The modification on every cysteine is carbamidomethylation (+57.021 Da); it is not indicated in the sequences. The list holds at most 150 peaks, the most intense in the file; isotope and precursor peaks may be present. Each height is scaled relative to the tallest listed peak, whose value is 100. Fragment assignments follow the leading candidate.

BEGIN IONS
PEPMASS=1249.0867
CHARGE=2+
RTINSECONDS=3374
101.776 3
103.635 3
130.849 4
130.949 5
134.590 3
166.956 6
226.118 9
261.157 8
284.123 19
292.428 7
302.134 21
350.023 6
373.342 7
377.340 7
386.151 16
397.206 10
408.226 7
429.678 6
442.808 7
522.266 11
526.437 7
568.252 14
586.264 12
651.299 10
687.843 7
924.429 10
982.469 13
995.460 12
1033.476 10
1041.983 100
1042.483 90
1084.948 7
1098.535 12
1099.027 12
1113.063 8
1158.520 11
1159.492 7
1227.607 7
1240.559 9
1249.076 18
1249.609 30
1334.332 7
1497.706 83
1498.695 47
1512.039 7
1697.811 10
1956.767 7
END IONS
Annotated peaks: y2 (261.16); y3 (408.23); y4 (522.27); y5 (651.30); y7 (924.43); y8 (995.46); y9 (1158.52); y12 (1497.71); y14 (1697.81); y17^2+ (1041.98); y18^2+ (1098.54); b3 (302.13); y17-NH3^2+ (1033.48); b3-H2O (284.12); b4-H2O (397.21); b9-H2O (982.47); prec-NH3^2+ (1240.56); int(PQ) (226.12); int(PQC) (386.15); int(PQCSL) (586.26); y17^2+ isotope (1042.48); y18^2+ isotope (1099.03)
ID: EATLPQCSLPELYACIENFNK 0.99
Modifications: only the fixed ones
Chemical formula: C109H169N27O36S2
Calculated monoisotopic mass: 2496.1665 Da
Cleavages seen: 11 of 20
Residues whose order the peaks leave open: E1-T3, P5-C7, S8-L9, P10-L12, C15-I16, N20-K21

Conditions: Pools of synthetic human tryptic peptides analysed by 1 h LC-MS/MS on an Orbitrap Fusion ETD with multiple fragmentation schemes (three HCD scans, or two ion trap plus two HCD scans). Sample details: run type: standard. Fragmentation method: HCD. Source: synthetic peptides.